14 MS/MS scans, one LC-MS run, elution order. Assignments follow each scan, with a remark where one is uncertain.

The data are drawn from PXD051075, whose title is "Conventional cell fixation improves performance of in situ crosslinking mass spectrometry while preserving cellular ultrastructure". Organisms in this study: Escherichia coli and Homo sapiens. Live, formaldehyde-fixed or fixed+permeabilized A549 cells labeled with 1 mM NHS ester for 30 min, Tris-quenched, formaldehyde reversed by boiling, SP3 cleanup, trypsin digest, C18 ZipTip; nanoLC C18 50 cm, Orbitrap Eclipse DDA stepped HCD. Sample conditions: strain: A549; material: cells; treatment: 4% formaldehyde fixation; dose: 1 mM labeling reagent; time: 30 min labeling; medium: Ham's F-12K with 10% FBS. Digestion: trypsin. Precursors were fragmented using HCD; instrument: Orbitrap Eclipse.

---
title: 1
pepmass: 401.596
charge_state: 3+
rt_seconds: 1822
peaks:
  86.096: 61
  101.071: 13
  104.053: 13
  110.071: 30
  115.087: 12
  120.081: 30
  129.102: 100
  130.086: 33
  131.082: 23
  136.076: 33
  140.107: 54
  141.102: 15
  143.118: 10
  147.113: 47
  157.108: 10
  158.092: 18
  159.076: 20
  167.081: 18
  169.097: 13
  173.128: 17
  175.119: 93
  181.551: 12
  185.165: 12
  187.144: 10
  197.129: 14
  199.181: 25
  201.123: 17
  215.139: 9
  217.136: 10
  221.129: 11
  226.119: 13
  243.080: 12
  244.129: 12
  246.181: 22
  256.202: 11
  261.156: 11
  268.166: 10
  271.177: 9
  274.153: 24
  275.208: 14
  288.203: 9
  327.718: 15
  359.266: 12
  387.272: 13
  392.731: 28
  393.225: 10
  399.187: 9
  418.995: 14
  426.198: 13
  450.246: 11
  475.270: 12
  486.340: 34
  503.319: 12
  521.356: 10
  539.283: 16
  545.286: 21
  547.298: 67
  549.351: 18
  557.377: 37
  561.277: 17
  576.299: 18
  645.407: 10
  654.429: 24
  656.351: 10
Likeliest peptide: KK[+56.0262]VHPAVVIR (confidence 80%)
Labelled peaks:
mz,ion
86.096,imm L/I
110.071,imm H
157.108,y1-H2O
158.092,y1-NH3
175.119,y1
268.166,internal PAV
271.177,y2-NH3
288.203,y2
327.718,y6++
387.272,y3
486.340,y4
521.356,a4
549.351,b4
557.377,y5
654.429,y6

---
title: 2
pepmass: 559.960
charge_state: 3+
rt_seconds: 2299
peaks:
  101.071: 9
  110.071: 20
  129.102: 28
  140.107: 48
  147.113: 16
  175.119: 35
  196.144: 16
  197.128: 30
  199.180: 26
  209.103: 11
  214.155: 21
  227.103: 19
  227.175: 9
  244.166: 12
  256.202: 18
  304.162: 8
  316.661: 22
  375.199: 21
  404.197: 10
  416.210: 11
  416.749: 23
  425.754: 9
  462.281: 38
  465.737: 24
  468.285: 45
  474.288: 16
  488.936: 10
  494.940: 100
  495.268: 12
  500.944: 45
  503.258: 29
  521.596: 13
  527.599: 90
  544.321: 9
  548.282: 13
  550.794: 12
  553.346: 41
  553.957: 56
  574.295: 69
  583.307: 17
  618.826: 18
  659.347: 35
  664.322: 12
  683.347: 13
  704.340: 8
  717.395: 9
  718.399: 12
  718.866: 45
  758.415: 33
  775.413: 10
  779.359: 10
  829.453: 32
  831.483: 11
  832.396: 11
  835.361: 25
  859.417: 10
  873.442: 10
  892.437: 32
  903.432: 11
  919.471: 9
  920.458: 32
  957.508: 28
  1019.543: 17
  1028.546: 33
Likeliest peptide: QLAEAHAQAK[+56.0262]AQAER (confidence 90%)
Formula: C70H116N24O24 | Monoisotopic mass: 1676.8594 Da | Protein: Plectin (PLEC, Q15149) | Residues: 1511-1525 | Order not fixed by the main ion series: none
Labelled peaks:
mz,ion
101.071,a1
110.071,imm H
175.119,y1
214.155,a2
304.162,y2
316.661,b6-H2O++
375.199,y3
416.210,b8-H2O++
503.258,y4
553.957,parent-H2O+++
574.295,y5
583.307,y10++
618.826,y11++
683.347,y12++
704.340,b7-NH3
718.866,y13++
758.415,y6
775.413,y14++
829.453,y7
832.396,b8-NH3
903.432,b9-NH3
920.458,b9
957.508,y8
1028.546,y9

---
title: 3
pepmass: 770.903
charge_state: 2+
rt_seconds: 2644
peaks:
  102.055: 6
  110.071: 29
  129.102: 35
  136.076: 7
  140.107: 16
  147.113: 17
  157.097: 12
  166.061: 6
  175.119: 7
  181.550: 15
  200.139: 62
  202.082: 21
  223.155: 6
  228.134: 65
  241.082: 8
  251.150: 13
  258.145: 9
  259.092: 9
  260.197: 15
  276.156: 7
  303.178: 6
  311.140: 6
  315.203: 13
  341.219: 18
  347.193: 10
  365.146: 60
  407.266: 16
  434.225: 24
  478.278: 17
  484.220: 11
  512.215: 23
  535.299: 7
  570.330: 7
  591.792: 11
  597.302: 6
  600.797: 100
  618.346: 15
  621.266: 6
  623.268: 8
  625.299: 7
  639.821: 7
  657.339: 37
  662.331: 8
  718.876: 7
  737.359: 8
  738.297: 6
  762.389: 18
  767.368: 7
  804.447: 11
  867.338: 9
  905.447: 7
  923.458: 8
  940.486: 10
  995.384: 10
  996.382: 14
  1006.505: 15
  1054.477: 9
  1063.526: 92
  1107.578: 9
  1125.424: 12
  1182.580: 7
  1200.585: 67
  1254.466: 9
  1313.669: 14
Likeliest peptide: NIIHGSDSVK[+56.0262]SAEK (confidence 90%)
Formula: C65H109N19O24 | Monoisotopic mass: 1539.7893 Da | Order not fixed by the main ion series: N1-I2, S6-D7, S8-V9
Labelled peaks:
mz,ion
102.055,imm E
110.071,imm H
129.102,y1-H2O
147.113,y1
200.139,a2
223.155,internal IH-CO
228.134,b2
251.150,internal IH
258.145,y2-H2O
276.156,y2
341.219,b3
347.193,y3
434.225,y4
478.278,b4
535.299,b5
591.792,y11-H2O++
600.797,y11++
618.346,y5
657.339,y12++
737.359,b7
762.389,parent-NH3++
804.447,y7
905.447,b9-H2O
923.458,b9
1006.505,y9
1063.526,y10
1107.578,b10
1182.580,y11-H2O
1200.585,y11
1313.669,y12

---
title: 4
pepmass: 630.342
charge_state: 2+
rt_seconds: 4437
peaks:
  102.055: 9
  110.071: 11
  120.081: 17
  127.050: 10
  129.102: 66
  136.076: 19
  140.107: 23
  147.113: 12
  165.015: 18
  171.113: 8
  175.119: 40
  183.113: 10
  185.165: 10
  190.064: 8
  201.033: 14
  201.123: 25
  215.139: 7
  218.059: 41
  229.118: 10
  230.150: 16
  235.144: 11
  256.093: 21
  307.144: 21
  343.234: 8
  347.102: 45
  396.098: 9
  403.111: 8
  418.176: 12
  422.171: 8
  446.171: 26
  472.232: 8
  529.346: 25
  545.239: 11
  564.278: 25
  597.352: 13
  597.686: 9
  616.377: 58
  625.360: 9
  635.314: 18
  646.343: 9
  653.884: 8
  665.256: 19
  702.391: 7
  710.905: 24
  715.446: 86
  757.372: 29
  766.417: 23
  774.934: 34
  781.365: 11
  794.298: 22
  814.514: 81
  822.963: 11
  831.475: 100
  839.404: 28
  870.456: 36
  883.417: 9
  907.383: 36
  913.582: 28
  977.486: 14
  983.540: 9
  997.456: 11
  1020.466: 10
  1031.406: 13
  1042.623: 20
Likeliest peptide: GC[+57.0215]EVVVSGK[+56.0262]LR (confidence 90%)
Formula: C53H94N16O17S | Monoisotopic mass: 1258.6704 Da | Protein: Small ribosomal subunit protein uS3 (RPS3, P23396) | Residues: 133-143 | Order not fixed by the main ion series: G1-C2, G8-L10
Labelled peaks:
mz,ion
102.055,imm E
175.119,y1
190.064,a2
218.059,b2
347.102,b3
418.176,a4
446.171,b4
529.346,y4
545.239,b5
616.377,y5
715.446,y6
814.514,y7
913.582,y8
1042.623,y9

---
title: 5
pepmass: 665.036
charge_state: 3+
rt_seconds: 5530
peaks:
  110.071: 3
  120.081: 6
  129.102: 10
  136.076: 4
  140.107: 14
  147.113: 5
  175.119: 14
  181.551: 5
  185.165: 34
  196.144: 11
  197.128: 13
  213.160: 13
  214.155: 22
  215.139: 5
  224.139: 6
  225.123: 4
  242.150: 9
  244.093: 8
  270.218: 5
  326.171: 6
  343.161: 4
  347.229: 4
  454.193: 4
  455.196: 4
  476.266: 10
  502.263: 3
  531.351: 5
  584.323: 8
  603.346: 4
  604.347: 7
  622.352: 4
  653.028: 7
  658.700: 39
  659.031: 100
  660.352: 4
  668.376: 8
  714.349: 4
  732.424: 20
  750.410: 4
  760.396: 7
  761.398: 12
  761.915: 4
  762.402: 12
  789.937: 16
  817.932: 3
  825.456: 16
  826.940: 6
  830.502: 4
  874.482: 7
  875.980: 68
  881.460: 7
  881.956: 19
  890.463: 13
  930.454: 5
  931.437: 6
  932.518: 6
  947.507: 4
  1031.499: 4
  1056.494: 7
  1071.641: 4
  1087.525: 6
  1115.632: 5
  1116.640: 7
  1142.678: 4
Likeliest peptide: VIQENEHALQK[+56.0262]DALSIK with an M+1 precursor (confidence 40%)
Labelled peaks:
mz,ion
110.071,imm H
129.102,y1-H2O
147.113,y1
185.165,a2
213.160,b2
347.229,y3
531.351,y5
658.700,parent-H2O+++
659.031,parent-H2O+++ M+1
761.915,y13++
830.502,y7
881.460,y15-H2O++
881.956,y15-NH3++
890.463,y15++
1071.641,y9
1142.678,y10

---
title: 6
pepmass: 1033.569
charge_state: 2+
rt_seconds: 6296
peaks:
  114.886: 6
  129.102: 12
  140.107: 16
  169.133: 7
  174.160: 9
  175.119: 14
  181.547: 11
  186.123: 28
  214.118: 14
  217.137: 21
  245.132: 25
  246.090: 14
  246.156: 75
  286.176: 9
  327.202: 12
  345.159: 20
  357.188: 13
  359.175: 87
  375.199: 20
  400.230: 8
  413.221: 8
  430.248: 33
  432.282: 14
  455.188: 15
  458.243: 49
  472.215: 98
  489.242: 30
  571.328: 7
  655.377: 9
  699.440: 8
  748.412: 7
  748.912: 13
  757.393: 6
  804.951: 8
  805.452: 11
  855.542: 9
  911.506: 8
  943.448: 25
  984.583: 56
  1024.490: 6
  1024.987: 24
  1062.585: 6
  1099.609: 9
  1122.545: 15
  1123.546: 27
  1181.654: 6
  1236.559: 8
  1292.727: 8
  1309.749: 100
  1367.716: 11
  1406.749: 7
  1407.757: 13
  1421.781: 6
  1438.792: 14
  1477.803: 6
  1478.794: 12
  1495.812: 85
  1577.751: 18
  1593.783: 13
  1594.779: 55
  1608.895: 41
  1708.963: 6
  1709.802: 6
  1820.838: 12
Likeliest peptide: IMNVIGEPIDERGPIK[+56.0262]TK (confidence 85%)
Formula: C91H156N24O28S | Monoisotopic mass: 2065.1242 Da | Protein: ATP synthase F(1) complex subunit beta, mitochondrial (ATP5F1B, P06576) | Residues: 144-161 | Order not fixed by the main ion series: I1-M2, P8-I9, G13-I15, K16-K18
Labelled peaks:
mz,ion
129.102,y1-H2O
186.123,internal NV-CO
214.118,internal NV
217.137,a2
245.132,b2
246.090,internal MN
286.176,internal K[+56.0262]T
327.202,internal NVI
345.159,internal MNV
359.175,b3
430.248,a4
432.282,y3
458.243,b4
571.328,b5
655.377,y11++
699.440,y6
748.412,y13++
748.912,y13++ M+1
757.393,b7
804.951,y14++
805.452,y14++ M+1
855.542,y7
911.506,y16++
984.583,y8
1099.609,y9
1292.727,y11-NH3
1309.749,y11
1438.792,y12
1477.803,y13-H2O
1478.794,y13-NH3
1495.812,y13
1608.895,y14

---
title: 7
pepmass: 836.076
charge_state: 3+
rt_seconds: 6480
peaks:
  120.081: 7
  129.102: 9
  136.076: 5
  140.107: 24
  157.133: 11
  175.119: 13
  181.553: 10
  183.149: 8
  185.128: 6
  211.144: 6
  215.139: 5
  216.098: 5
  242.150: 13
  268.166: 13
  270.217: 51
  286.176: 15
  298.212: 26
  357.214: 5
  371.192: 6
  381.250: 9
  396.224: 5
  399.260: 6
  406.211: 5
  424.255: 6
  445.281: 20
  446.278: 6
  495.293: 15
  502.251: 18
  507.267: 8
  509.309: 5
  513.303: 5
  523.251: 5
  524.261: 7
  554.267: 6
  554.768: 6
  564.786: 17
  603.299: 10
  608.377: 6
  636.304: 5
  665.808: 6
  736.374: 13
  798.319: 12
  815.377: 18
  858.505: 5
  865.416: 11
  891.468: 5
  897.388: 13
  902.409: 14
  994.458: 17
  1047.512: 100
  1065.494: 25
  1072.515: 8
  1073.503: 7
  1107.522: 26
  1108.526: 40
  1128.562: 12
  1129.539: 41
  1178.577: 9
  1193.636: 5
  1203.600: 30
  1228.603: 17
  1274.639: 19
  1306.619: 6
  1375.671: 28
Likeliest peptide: none found

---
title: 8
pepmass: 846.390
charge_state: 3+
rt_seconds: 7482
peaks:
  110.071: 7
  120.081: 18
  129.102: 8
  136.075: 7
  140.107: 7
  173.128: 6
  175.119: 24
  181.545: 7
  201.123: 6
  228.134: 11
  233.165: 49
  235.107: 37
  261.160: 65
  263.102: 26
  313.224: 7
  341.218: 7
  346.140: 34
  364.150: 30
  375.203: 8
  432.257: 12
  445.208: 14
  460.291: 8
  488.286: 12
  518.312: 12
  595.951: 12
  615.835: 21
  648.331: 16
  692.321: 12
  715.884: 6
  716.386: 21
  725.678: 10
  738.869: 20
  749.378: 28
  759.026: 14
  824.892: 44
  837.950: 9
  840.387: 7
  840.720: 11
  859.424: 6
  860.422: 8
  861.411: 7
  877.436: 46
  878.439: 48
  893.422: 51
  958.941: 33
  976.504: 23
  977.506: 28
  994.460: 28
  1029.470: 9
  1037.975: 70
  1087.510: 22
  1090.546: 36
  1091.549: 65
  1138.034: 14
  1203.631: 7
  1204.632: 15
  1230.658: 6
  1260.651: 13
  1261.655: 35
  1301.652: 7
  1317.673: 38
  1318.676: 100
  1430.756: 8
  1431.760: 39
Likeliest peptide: DFTVSAMHGDMDQK[+56.0262]ERDVIMR (confidence 85%)
Formula: C105H169N31O36S3 | Monoisotopic mass: 2536.1509 Da | Protein: Eukaryotic initiation factor 4A-I (EIF4A1, P60842) | Residues: 296-316 | Order not fixed by the main ion series: D1-F2, G9-D10, M11-D12, Q13-D17, V18-M20
Labelled peaks:
mz,ion
110.071,imm H
120.081,imm F
175.119,y1
235.107,a2
263.102,b2
346.140,b3-H2O
364.150,b3
445.208,b4-H2O
518.312,y4
615.835,y9++
738.869,y11++
759.026,y19+++
824.892,y13++
840.387,parent-H2O+++
840.720,parent-NH3+++
893.422,y14++
958.941,y15++
994.460,y16++
1029.470,y17-NH3++
1037.975,y17++
1087.510,y18++
1138.034,y19++
1230.658,y9

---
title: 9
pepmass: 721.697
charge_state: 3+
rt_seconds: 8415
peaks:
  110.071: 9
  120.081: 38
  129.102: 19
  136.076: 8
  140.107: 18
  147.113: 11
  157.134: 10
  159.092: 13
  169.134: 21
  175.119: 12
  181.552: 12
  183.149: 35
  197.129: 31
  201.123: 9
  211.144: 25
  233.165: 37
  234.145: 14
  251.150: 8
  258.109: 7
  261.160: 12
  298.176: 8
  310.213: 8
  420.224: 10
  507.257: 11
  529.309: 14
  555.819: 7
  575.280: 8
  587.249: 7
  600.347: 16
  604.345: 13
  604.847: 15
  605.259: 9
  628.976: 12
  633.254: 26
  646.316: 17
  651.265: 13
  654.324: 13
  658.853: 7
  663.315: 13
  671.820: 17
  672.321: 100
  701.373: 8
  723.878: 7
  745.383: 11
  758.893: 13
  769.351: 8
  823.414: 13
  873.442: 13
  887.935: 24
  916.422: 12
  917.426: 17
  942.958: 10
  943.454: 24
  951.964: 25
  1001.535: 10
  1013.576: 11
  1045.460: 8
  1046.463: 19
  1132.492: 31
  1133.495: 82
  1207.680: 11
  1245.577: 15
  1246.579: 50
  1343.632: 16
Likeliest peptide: FLQEEAEK[+56.0262]MKQVAEEAAR (confidence 80%)
Labelled peaks:
mz,ion
120.081,imm F
175.119,y1
233.165,a2
261.160,b2
575.280,y5
646.316,y6
658.853,y11++
745.383,y7
758.893,y13++
823.414,y14++
873.442,y8
887.935,y15++
942.958,y16-H2O++
943.454,y16-NH3++
951.964,y16++
1001.535,y9

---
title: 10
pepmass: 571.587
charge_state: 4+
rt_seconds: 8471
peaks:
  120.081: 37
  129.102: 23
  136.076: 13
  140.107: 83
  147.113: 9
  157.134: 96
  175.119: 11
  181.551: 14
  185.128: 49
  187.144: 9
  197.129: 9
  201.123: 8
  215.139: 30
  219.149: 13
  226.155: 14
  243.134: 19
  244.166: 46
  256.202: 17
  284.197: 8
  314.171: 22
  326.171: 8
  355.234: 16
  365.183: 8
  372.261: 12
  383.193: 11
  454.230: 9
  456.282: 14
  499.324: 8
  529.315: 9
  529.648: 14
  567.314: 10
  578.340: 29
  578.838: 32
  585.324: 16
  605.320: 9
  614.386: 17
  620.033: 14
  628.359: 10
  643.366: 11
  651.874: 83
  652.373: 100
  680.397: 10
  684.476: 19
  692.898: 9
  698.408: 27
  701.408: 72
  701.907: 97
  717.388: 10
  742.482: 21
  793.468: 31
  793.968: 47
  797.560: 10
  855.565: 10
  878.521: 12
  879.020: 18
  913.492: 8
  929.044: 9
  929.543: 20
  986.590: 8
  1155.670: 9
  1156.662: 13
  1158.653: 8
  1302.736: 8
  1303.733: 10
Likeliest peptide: ALELTGLK[+56.0262]VFGNEIKLEKPK (confidence 90%)
Formula: C106H179N25O30 | Monoisotopic mass: 2282.3250 Da | Protein: Nucleolin (NCL, P19338) | Residues: 363-382 | Order not fixed by the main ion series: A1-L2, G11-E13, L16-E17
Labelled peaks:
mz,ion
120.081,imm F
129.102,y1-H2O
147.113,y1
157.134,a2
185.128,b2
187.144,internal LT-CO
197.129,internal LT-H2O
215.139,internal LT
226.155,y2-H2O
243.134,internal LE
244.166,y2
256.202,internal K[+56.0262]V-CO
284.197,internal K[+56.0262]V
314.171,b3
355.234,y3-NH3
372.261,y3
456.282,internal TGLK[+56.0262]
499.324,internal KLEK
529.315,y13+++
529.648,y13+++ M+1
567.314,b6-H2O
578.340,y10++
578.838,y10++ M+1
585.324,b6
614.386,y5
643.366,y11-NH3++
651.874,y11++
652.373,y11++ M+1
680.397,b7-H2O
692.898,y12-NH3++
698.408,b7
701.408,y12++
701.907,y12++ M+1
742.482,y6
793.468,y13++
793.968,y13++ M+1
855.565,y7
878.521,y15++
879.020,y15++ M+1
929.044,y16++
929.543,y16++ M+1
1155.670,y10
1302.736,y11
1303.733,y11 M+1

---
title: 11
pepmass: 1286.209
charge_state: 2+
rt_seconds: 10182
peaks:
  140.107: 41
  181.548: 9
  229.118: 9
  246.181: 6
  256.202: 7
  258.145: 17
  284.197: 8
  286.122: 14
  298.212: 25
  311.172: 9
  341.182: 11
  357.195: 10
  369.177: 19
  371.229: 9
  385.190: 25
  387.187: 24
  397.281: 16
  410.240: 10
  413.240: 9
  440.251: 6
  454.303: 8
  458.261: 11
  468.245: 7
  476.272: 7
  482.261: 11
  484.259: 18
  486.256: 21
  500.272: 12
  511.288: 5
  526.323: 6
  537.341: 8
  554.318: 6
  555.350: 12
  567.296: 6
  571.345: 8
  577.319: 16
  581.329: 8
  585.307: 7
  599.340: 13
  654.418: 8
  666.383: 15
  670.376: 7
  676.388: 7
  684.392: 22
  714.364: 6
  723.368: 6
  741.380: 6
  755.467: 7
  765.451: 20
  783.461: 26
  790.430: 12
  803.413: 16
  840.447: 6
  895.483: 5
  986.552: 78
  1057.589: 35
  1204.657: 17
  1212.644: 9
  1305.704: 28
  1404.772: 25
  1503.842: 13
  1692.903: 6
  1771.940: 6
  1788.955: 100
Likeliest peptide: VETGVLK[+56.0262]PGMVVTFAPVNVTTEVK (confidence 90%)
Formula: C117H195N27O35S | Monoisotopic mass: 2570.4030 Da | Order not fixed by the main ion series: V1-E2, T3-G4, P8-M10, P16-V17, T21-E22, V23-K24
Labelled peaks:
mz,ion
229.118,b2
246.181,y2
258.145,internal TGV
286.122,internal PGM
298.212,internal LK[+56.0262]
311.172,internal PVN
369.177,b4-H2O
371.229,internal TGVL
385.190,internal PGMV
387.187,b4
397.281,internal VLK[+56.0262]
410.240,internal PVNV
454.303,internal GVLK[+56.0262]
458.261,y4-H2O
468.245,b5-H2O
476.272,y4
484.259,internal PGMVV
486.256,b5
511.288,internal PVNVT
571.345,a6
577.319,y5
581.329,b6-H2O
585.307,internal PGMVVT
599.340,b6
676.388,y6
755.467,a7
765.451,b7-H2O
783.461,b7
790.430,y7
986.552,y9
1057.589,y10
1204.657,y11
1305.704,y12
1404.772,y13
1503.842,y14
1771.940,y17-NH3
1788.955,y17

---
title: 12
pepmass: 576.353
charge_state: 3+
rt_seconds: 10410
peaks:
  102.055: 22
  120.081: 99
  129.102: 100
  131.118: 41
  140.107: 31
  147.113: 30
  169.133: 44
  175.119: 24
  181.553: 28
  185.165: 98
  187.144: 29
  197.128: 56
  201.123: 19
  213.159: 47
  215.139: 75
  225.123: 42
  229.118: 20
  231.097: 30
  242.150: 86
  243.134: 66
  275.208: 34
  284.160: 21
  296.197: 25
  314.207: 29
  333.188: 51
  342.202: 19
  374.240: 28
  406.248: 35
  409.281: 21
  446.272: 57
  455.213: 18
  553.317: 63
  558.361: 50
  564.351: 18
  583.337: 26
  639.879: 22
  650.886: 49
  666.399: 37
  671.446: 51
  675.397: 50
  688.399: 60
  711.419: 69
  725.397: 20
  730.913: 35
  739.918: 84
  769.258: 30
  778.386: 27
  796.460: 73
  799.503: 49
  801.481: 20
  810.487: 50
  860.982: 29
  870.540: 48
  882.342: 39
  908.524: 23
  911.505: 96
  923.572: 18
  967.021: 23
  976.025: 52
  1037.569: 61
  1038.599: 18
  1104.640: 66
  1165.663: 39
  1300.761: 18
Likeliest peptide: LVTLPVSFAQLK[+56.0262]NLK (confidence 90%)
Formula: C82H139N19O21 | Monoisotopic mass: 1726.0393 Da | Protein: Leucine-rich repeat-containing protein 59 (LRRC59, Q96AG4) | Residues: 97-111 | Order not fixed by the main ion series: L1-V2, P5-V6, S7-F8, N13-L14
Labelled peaks:
mz,ion
120.081,imm F
129.102,y1-H2O
147.113,y1
185.165,a2
213.159,b2
284.160,internal PVS
296.197,b3-H2O
314.207,b3
374.240,y3
409.281,b4-H2O
558.361,y4
650.886,y11++
671.446,y5
799.503,y6
870.540,y7
1038.599,b10-H2O
1104.640,y9
1300.761,y11

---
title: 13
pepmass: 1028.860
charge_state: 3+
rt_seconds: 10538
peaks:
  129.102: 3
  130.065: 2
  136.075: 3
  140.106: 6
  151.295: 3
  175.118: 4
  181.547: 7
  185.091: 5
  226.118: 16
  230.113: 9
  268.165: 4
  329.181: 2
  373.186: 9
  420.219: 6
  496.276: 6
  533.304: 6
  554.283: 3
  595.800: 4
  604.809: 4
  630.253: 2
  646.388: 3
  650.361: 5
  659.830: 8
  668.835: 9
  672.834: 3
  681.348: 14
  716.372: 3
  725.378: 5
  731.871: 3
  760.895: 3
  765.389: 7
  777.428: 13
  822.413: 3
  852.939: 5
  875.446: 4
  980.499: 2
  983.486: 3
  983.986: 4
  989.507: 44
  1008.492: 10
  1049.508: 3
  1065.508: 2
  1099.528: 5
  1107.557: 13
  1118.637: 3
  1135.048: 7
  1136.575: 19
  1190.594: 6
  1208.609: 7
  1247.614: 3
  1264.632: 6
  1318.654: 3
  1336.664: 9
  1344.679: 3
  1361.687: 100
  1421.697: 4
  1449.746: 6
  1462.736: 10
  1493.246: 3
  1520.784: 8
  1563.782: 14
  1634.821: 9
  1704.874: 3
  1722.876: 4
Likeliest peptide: GTLK[+56.0262]GHN[+0.9840]GWVTQIATTPQFPDMILSASR with an M+1 precursor (confidence 40%)
Labelled peaks:
mz,ion
175.118,y1
226.118,internal PQ
230.113,internal TQ
329.181,internal VTQ
373.186,internal PQF
420.219,y4
496.276,b5-NH3
533.304,y5
554.283,b10++
595.800,b11-H2O++
604.809,b11++
646.388,y6
650.361,b6
659.830,b12-H2O++
668.835,b12++
672.834,y12-NH3++
681.348,y12++
716.372,b13-H2O++
725.378,b13++
731.871,y13++
760.895,b14++
765.389,b7
777.428,y7
822.413,b8
852.939,b16-H2O++
980.499,y18-NH3++
989.507,y9
1008.492,b9
1107.557,b10
1136.575,y10
1190.594,b11-H2O
1208.609,b11
1247.614,y11-NH3
1264.632,y11
1318.654,b12-H2O
1336.664,b12
1361.687,y12
1449.746,b13
1462.736,y13
1520.784,b14
1563.782,y14
1634.821,y15
1704.874,b16-H2O
1722.876,b16

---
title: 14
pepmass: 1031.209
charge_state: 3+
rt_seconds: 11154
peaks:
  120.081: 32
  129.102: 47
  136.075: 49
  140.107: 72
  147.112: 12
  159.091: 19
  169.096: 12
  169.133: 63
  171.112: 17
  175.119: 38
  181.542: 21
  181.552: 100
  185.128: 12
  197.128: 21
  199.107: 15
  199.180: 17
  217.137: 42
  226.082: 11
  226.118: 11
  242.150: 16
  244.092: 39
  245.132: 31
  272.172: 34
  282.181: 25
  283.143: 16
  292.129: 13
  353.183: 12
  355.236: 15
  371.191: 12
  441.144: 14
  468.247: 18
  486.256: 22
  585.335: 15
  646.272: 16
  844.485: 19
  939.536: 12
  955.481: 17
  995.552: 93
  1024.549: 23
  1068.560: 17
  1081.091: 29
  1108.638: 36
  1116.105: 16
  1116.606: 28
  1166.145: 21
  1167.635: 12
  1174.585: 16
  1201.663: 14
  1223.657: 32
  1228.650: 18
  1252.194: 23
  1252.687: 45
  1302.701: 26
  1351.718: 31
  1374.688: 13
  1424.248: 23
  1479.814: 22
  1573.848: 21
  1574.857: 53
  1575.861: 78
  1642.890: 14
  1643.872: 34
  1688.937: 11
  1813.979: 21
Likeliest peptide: LMNETTAVALAYGIYK[+57.0215]QDLPALEEKPR (confidence 70%)
Labelled peaks:
mz,ion
136.075,imm Y
175.119,y1
217.137,a2
242.150,internal AVA
245.132,b2
272.172,y2
282.181,internal LPA
292.129,internal AYG
355.236,internal AVAL
939.536,y8
1024.549,y17++
1081.091,y18++
1116.606,y19++
1166.145,y20++
1167.635,y10
1201.663,y21++
1252.194,y22++
1252.687,y22++ M+1
1302.701,y23++
1424.248,y25++
1643.872,y13
1813.979,y15